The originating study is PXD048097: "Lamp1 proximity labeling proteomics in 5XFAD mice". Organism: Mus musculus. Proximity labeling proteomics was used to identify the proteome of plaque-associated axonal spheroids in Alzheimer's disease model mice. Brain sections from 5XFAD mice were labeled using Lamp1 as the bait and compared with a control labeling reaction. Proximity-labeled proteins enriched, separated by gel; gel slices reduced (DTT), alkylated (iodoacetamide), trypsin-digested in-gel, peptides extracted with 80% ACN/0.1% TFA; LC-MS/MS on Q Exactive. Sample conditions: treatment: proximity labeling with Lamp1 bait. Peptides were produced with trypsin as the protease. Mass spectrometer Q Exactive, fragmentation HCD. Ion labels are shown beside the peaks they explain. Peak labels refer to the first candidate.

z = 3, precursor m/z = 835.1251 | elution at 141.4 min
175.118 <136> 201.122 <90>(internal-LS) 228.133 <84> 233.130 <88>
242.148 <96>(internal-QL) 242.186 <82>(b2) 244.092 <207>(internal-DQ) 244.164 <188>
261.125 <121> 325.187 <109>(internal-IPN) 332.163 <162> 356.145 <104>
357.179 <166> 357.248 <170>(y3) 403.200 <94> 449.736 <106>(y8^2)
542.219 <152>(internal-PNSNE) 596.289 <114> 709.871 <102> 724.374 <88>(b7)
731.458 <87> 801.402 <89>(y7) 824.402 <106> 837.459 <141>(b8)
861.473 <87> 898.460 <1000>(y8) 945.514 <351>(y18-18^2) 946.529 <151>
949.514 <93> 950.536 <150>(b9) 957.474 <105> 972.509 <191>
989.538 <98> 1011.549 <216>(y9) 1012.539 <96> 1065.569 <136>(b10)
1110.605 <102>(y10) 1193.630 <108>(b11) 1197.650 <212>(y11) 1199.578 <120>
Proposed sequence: LKPC[Carbamidomethyl]PAGIIDQLSVIPNSNEPLK
Est. probability: 99%
Also possible: none found
Modifications: carbamidomethylation on C4; Precursor mass error: +0.7 ppm; Share of listed intensity explained: 59%; Bond coverage: 12 of 22; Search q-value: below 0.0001; Observed mass: 2502.353 Da; Order not shown by the fragments: L1-K2, P3-G7, N17-E20, P21-K23